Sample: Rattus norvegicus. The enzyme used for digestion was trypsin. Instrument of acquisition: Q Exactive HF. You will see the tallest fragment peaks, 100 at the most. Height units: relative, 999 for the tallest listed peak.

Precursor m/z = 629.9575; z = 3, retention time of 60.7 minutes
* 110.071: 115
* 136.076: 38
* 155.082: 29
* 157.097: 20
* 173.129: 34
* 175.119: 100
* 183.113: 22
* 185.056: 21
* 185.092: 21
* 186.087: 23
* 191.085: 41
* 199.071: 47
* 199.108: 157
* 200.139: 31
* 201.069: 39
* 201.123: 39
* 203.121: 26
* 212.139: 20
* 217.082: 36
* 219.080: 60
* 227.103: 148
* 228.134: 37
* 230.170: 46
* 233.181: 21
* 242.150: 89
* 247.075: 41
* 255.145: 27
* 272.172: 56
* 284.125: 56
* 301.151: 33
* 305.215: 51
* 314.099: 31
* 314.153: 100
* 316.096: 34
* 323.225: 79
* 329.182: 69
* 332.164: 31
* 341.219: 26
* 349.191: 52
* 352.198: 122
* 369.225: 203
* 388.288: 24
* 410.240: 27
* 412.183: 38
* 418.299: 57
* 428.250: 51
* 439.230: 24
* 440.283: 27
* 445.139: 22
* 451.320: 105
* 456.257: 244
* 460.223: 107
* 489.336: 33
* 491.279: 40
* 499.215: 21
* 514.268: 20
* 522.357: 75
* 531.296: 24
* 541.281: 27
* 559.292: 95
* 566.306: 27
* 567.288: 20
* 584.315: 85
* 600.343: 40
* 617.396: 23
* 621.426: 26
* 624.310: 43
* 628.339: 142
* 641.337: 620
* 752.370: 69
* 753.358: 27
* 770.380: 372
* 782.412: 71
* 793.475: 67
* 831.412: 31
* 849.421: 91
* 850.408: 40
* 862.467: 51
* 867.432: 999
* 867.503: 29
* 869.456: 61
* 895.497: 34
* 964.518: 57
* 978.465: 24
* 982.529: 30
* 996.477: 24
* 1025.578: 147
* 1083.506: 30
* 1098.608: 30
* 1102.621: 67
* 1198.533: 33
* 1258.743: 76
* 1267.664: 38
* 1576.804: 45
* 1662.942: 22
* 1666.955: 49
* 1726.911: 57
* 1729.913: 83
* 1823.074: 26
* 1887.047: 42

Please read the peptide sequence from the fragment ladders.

Precursor neutral mass is 1886.851 Da (m/z 629.9575, charge state 3+).

y ions, from the C-terminus, starting at water plus a proton (19.018):
y1 175.119: +156.101 = R
y2 272.172: +97.053 = P
y3 369.225: +97.053 = P
y4 456.257: +87.032 = S
y5 584.315: +128.058 = Q
y6 641.337: +57.022 = G
y7 770.380: +129.043 = E
y8 867.432: +97.052 = P
y9 996.477: +129.045 = E
y10 1083.506: +87.029 = S
y11 1198.533: +115.027 = D
Subtract the last y ion from the whole peptide (MH+): 689.32 = a stretch of undetermined residues

In the b series, reading runs from the N-terminus and begins at a proton (1.007):
b2 219.080: +218.073 = a gap that fits A + M(+15.99), or M + S (order open)
b3 332.164: +113.084 = L/I
b4 460.223: +128.059 = Q
b5 559.292: +99.069 = V

Between the cleavages of b 559.292 and y 1198.533, by the precursor mass: 131.04 = M

Putting the steps together: <gap 218.073>LQVMDSEPEGQSPPR. This is not a full sequence. Mass does not tell L from I, so L stands for either.

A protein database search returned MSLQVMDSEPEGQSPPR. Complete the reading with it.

218.073 Da is MS, whose residues add up to 218.073.
The whole peptide comes to 1886.850 Da, against 1886.851 measured.

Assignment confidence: confident, 99%
Fragment assignments: 157.097: int(SP-CO) | 173.129: int(SL-CO) | 175.119: y1 | 183.113: int(SL-H2O) | 185.092: int(SP) | 186.087: int(GQ) | 191.085: a2 | 199.071: int(SE-H2O) | 199.108: int(EP-CO) | 200.139: int(QV-CO) | 201.069: b2-H2O | 201.123: int(SL) | 217.082: int(SE) | 219.080: b2 | 227.103: int(EP) | 228.134: int(QV) | 242.150: int(LQ) | 247.075: int(MD) | 255.145: y2-NH3 | 272.172: y2 | 284.125: int(PEG) | 314.153: b3-H2O | 329.182: int(SLQ) | 332.164: b3 | 341.219: int(LQV) | 352.198: y3-NH3 | 369.225: y3 | 412.183: int(PEGQ) | 428.250: int(SLQV) | 439.230: y4-NH3 | 456.257: y4 | 460.223: b4 | 499.215: int(PEGQS) | 531.296: a5 | 541.281: b5-H2O | 559.292: b5 | 566.306: y5-H2O | 567.288: y5-NH3 | 584.315: y5 | 624.310: y6-NH3 | 641.337: y6 | 752.370: y7-H2O | 753.358: y7-NH3 | 770.380: y7 | 849.421: y8-H2O | 850.408: y8-NH3 | 867.432: y8 | 978.465: y9-H2O | 996.477: y9 | 1083.506: y10 | 1198.533: y11